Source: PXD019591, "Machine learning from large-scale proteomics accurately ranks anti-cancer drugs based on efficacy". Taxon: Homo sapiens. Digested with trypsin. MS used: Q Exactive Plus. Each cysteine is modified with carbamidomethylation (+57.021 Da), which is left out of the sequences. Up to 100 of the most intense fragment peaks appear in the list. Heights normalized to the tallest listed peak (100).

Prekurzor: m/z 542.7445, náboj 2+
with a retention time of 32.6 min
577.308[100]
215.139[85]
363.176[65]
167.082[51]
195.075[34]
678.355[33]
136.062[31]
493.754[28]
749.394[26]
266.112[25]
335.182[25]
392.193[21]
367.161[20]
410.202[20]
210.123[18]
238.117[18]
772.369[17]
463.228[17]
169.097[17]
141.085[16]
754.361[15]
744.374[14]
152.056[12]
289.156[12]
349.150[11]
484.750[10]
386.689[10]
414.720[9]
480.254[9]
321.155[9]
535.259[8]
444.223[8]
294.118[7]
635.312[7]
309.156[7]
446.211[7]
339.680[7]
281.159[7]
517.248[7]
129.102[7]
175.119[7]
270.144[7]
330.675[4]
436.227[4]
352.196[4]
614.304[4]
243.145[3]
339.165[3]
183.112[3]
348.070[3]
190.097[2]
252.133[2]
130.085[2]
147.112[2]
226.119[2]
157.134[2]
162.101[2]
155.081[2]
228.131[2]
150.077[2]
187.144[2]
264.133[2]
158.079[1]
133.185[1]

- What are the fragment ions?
  577.308 y6
215.139 y2
363.176 int(PAGH)
678.355 y7
493.754 precursor-H3PO4(2+)
749.394 y8
410.202 b5-H3PO4
238.117 b3-H3PO4
772.369 b9-H3PO4
169.097 int(PA)
289.156 y6(2+)
386.689 b9-H3PO4(2+)
414.720 y9-H2O(2+)
480.254 y5
635.312 b8-H3PO4
309.156 b4-H3PO4
339.680 y7(2+)
270.144 int(PAT)
330.675 y7-H2O(2+)
352.196 y3
252.133 int(PAT-H2O)
226.119 int(PAG)

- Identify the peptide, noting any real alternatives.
  AS[Phospho]PATPAGHPV (99%)

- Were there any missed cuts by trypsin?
  None were missed.

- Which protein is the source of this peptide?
  Fibrosin-1-like protein (FBRSL1, Q9HCM7), residues 789 to 799.

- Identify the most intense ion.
  Assignment for m/z 577.308: y6, i.e. the last 6 residues (PAGHPV), charge 1+.

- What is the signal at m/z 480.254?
  Peak at m/z 480.254, assigned y5: the last 5 residues (AGHPV), charge 1+.